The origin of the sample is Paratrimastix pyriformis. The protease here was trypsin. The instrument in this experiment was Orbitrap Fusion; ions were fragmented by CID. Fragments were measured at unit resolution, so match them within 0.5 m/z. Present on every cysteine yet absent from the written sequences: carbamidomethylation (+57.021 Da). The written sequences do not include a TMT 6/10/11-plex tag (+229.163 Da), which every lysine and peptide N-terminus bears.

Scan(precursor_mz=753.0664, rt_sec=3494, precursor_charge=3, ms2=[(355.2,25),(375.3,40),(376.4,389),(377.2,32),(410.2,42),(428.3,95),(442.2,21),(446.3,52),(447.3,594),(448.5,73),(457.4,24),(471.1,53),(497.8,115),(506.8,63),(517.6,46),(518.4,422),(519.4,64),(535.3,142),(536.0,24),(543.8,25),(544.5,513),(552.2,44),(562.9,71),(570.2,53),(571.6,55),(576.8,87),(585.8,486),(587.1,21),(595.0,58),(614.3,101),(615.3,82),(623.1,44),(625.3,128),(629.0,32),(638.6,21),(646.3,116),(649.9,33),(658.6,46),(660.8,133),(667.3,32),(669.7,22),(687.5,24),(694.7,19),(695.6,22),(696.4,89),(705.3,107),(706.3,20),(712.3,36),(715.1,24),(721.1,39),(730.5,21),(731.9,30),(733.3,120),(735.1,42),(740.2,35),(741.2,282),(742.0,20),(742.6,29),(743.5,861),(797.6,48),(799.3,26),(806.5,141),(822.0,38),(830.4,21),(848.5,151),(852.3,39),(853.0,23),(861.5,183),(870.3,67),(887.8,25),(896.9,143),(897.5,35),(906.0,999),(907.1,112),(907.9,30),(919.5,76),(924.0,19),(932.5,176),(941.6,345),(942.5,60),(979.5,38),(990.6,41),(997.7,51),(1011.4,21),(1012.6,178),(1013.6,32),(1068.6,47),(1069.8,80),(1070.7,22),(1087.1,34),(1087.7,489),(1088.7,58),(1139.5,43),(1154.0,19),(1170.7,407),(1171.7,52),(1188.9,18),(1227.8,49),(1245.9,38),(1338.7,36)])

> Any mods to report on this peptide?
No modifications to list.

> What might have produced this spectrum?
GQEAQPTAGTPAADSQAAK, 0.99

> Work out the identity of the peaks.
b17 2+: 906.0
b5: 743.5
y2: 447.3
y9 2+: 544.5
y9: 1087.7
b10 2+: 585.8
y3: 518.4
b10: 1170.7
y1: 376.4
b7 or b18 2+: 941.6
b16-H2O 2+: 861.5
b8: 1012.6
b18-H2O 2+: 932.5
y6: 848.5
b9 2+ or y9-H2O 2+: 535.3
b15 2+: 806.5
b12-H2O 2+: 660.8
y4: 646.3
b13 2+: 705.3
y11-H2O 2+: 614.3
b13-H2O 2+: 696.4
b10-H2O 2+: 576.8
y7: 919.5
y2 isotope: 448.5
y3 isotope: 519.4
y10 2+: 595.0
y9 isotope: 1088.7
y8: 990.6
y11: 1245.9
y15 2+: 822.0
b12: 1338.7
b8 isotope: 1013.6
y1 isotope: 377.2